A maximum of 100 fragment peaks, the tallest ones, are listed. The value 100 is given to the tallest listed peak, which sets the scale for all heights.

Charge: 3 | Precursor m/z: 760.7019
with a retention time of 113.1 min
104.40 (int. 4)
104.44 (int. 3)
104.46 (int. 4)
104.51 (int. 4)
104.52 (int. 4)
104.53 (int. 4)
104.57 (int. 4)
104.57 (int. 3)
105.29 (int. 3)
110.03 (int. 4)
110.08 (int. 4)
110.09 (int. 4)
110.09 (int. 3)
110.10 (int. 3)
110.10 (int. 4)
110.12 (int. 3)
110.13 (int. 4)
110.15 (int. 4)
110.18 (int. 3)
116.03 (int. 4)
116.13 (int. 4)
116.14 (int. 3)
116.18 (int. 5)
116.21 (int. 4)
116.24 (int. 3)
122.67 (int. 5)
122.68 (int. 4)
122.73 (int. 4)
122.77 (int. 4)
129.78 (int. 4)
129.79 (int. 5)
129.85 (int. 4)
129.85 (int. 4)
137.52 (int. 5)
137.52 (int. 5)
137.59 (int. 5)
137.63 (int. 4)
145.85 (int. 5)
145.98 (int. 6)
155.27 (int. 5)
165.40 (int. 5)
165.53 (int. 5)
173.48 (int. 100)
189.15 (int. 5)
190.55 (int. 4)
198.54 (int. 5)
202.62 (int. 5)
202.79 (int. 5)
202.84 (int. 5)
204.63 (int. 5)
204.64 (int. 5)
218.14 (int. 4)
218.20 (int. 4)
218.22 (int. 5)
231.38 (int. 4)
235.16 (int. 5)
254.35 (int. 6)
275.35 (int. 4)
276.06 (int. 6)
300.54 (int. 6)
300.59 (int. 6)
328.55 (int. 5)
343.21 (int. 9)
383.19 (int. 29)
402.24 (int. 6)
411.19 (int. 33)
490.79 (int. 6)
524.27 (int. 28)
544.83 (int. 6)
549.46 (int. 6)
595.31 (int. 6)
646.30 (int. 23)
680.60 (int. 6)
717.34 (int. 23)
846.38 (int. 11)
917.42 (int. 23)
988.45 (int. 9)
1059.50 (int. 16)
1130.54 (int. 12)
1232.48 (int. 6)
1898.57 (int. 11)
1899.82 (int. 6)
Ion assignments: 343.21 -> y3; 646.30 -> y6; 717.34 -> y7; 846.38 -> y8; 917.42 -> y9; 988.45 -> y10; 1059.50 -> y11; 1130.54 -> y12; 411.19 -> b4; 524.27 -> b5; 595.31 -> b6; 383.19 -> a4
Leading candidate: (pyro)-QDAILAANAADLAAAAEAGMDAPR
P(correct): 90%
Theoretical neutral mass: 2279.0852 Da
Precursor mass error: -0.6 ppm
Protein match: Gamma-glutamyl phosphate reductase (proA, Q72AN9)
Position in protein: 44-67
Measured neutral mass: 2279.084 Da

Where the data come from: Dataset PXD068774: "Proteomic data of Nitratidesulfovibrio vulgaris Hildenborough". The material is from Nitratidesulfovibrio vulgaris str. Hildenborough. Cell pellets freeze-thaw lysed, deoxycholate, DTT/IAA, in-solution trypsin digestion, BSA spike, C18 ziptip desalting; nanoLC C18 120-min gradient, Orbitrap Fusion positive mode, CID MS2 in ion trap, label-free. Recorded for this sample: strain: Hildenborough DSM 644; material: whole cell pellet; treatment: no sulfamethoxazole; dose: 0 µM; medium: hydrogen, acetate, sulfate; time: day 31, late stationary phase; extract: tryptic digest of crude extract. The digesting enzyme was trypsin. Precursors were fragmented using HCD; instrument: Orbitrap Fusion.